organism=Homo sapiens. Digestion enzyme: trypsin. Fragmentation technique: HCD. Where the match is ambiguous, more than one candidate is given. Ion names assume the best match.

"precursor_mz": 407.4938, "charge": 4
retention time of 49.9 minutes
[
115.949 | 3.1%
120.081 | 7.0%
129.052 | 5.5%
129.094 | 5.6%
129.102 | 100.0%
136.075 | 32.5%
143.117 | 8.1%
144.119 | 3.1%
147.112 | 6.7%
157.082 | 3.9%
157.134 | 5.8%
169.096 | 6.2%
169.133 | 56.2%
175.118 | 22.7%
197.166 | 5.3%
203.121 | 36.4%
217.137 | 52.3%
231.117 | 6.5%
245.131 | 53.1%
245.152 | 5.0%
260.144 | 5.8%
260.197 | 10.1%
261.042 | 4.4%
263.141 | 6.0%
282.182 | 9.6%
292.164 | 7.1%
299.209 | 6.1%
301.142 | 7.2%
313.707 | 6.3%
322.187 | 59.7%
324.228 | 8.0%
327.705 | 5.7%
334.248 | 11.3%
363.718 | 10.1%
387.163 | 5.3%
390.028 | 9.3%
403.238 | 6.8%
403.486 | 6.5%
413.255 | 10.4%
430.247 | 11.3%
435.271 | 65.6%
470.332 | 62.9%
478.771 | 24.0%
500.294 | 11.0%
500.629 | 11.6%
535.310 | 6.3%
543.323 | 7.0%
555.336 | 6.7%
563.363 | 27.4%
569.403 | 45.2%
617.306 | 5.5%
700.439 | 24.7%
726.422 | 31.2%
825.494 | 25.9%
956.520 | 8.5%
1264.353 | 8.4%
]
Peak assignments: y1 +R (175.118); y2 +F (322.187); y3 +I (435.271); y4 +K (563.363); y4^2 (282.182); y5 +Y (726.422); y5^2 (363.718); y6 +V (825.494); y6^2 (413.255); y7 +M (956.520); y7^2 (478.771); y8^2 +I (535.310); y12^3 (500.294); b3 +KGI (299.209); b4 +M (430.247); b2-17 (169.096); b6-17^2 (327.705); parent-17^4 (403.238); imm. F (120.081); imm. Y (136.075); parent-17^4 M+1 (403.486); y12^3 M+1 (500.629)
Peptide matches: {"KGIMKIMVYKIFR": "secure, 99%"}
Modified residues: none
Matched intensity: 40%
Residues whose order the peaks leave open: G2-I3